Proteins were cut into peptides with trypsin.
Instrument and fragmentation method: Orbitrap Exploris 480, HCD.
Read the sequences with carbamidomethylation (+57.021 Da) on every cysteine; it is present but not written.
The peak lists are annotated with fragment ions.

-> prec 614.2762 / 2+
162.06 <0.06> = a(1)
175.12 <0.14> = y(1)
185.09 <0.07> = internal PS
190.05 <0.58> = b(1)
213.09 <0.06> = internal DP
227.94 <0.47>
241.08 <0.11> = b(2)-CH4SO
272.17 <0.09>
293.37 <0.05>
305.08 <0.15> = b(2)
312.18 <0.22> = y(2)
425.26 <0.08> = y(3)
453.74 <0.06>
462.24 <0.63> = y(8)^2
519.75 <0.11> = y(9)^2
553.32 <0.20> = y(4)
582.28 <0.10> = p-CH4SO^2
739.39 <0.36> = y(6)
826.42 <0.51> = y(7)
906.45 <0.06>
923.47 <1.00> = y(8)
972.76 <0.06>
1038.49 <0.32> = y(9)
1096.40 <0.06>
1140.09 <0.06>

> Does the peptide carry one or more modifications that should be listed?
Yes, this peptide carries acetylation on the N-terminus and oxidation on M1.

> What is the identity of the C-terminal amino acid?
The residue is arginine (R).

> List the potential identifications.
#1 [Acetyl]-M[Oxidation]DPSGEQLHR	0.99